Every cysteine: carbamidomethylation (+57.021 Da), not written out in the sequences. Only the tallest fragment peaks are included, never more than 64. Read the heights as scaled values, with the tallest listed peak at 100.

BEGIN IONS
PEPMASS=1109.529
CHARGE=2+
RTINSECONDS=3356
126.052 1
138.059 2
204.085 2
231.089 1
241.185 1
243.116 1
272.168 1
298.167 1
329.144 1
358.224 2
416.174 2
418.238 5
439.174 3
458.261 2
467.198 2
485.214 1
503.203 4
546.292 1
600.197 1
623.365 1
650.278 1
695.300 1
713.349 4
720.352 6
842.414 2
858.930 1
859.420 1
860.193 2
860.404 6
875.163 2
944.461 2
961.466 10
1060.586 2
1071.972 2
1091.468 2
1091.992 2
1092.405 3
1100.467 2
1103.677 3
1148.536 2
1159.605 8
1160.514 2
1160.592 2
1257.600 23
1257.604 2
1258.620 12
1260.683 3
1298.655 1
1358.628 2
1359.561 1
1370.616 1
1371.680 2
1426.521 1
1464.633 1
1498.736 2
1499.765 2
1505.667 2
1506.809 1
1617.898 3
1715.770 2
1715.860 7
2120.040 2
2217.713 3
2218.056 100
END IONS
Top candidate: SGEAASPIFTPPQSQPLAS[Phospho]PR [90%]
Modifications: phosphorylation on S19
Calculated monoisotopic mass: 2217.0467 Da
Matched intensity: 69%
Cleavages seen: 8 of 20
Residues whose order the peaks leave open: S1-A5, P7-I8, P11-Q15, P16-A18, P20-R21
Peak assignments: 272.168 y2, 329.144 GEAA internal, 416.174 b5, 439.174 y3, 503.203 b6, 713.349 b8, 720.352 y6, 842.414 b9-H2O, 860.404 b9, 961.466 b10, 1159.605 y11-H3PO4, 1257.600 y11, 1260.683 y12-H3PO4, 1358.628 y12, 1498.736 b15, 1617.898 y15-H3PO4, 1715.860 y15, 2218.056 precursor

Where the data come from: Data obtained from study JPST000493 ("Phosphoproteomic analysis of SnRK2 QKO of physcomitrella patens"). Enzymatic digestion was performed using trypsin. Mass spectrometer used: TripleTOF 5600.